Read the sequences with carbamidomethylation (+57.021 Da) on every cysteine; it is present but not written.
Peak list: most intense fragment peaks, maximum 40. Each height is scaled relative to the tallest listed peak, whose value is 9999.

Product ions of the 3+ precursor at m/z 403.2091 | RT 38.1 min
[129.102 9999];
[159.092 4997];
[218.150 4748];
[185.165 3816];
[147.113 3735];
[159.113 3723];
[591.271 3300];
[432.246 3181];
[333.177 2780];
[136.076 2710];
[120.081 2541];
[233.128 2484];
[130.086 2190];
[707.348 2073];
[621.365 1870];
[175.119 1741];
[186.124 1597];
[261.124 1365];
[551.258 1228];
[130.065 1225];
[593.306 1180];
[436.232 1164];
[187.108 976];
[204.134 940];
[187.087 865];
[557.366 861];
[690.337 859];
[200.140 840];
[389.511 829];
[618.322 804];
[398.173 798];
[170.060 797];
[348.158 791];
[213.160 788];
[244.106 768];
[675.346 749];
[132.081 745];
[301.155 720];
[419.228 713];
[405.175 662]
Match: GKPYSGWVDAK
Chance of being right: 0.99
Mods: none
Error: +1.8 ppm
Intensity explained: 52%
Residues the ladder does not order: G1-K2, P3-S5
Peak identities: y1-18 129.102; y1-17 130.086; imm(Y) 136.076; y1 147.113; imm(W) 159.092; b2 186.124; y2-18 200.140; y2 218.150; y5-17^2 301.155; y3 333.177; int. PYS 348.158; int. PYSG 405.175; y4 432.246; y5 618.322; y6 675.346

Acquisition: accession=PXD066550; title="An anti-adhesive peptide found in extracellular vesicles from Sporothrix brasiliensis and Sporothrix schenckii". Sample origin: Sporothrix sp. Digested with trypsin. The mass spectrometer used was Orbitrap Exploris 480, with HCD as the fragmentation method.